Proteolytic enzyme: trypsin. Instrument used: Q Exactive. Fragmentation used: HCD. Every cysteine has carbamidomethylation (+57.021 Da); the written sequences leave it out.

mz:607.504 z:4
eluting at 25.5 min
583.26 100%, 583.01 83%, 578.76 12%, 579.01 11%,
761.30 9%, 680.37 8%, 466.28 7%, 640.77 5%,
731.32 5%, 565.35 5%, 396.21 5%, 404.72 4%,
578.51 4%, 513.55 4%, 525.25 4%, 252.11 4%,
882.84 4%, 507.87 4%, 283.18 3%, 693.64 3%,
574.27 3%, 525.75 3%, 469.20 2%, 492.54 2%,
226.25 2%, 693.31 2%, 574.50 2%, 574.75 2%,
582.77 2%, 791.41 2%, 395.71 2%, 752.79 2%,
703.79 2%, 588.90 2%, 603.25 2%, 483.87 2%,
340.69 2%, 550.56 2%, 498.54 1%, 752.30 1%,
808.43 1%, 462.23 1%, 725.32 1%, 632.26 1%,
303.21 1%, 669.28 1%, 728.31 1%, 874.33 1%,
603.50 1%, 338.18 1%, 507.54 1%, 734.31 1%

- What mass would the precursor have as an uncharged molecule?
  It is 2425.987 Da, since (m/z − 1.00728) × 4 gives that value.

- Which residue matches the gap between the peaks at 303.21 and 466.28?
  Here the gap is 163.07, a match for tyrosine (Y) with its residue mass of 163.06.

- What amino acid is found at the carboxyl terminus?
  K = lysine.

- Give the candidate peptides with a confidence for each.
  HNGNDRNEIDDGS[+79.9663]DQDVYRK (prob. 0.99)

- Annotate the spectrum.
  b2 252.11 | y4(2+) 283.18 | y2 303.21 | y5(2+) 340.69 | y6-18(2+) 395.71 | y6-17(2+) 396.21 | y6(2+) 404.72 | y7(2+) 462.23 | y3 466.28 | b8(2+) 469.20 | y9-98(2+) 525.25 | y4 565.35 | y10-98(2+) 582.77 | parent-98(4+) 583.01 | parent-98(4+)+i 583.26 | parent-17(4+) 603.25 | parent-17(4+)+i 603.50 | b11-17(2+) 632.26 | b11(2+) 640.77 | b12(2+) 669.28 | y5 680.37 | b13-98(2+) 703.79 | b14-98(2+) 761.30 | y6-17 791.41 | y6 808.43 | b16-98(2+) 882.84

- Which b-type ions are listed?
  b2, b8, b11 and b12.

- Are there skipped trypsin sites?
  The peptide has 2, after R6 and R19.

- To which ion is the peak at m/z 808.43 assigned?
  m/z 808.43 corresponds to y6, i.e. the last 6 residues (QDVYRK), charge 1+.